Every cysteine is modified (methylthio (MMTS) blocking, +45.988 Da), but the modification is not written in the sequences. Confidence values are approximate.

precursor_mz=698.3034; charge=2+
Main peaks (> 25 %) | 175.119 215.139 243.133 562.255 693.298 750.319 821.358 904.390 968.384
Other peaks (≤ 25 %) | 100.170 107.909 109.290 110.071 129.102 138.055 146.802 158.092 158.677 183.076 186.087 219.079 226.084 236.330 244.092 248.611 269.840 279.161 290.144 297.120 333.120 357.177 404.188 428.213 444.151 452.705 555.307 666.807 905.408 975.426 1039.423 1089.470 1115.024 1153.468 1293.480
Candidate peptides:
1. LENAM[+15.9949]AGMGTNDR (high, 99%)
Modifications: oxidation on M5
Elemental formula: C53H90N18O22S2
Bond coverage: 10 of 12
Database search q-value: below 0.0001
Observed mass: 1394.592 Da
Matched peaks: 158.092 [y1-NH3]; 175.119 [y1]; 186.087 [internal-NA]; 215.139 [a2]; 219.079 [internal-AM[+15.9949]]; 226.084 [internal-EN-H2O]; 243.133 [b2]; 244.092 [internal-EN]; 290.144 [y2]; 333.120 [internal-NAM[+15.9949]]; 357.177 [b3]; 404.188 [y3]; 428.213 [b4]; 562.255 [y5]; 693.298 [y6]; 750.319 [y7]; 821.358 [y8]; 904.390 [y9-CH4SO]; 968.384 [y9]; 975.426 [y10-CH4SO]; 1039.423 [y10]; 1089.470 [y11-CH4SO]; 1153.468 [y11]

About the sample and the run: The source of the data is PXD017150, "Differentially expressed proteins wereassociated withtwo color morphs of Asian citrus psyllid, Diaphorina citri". This one is from Diaphorina citri. Digest: trypsin. Acquired on Q Exactive.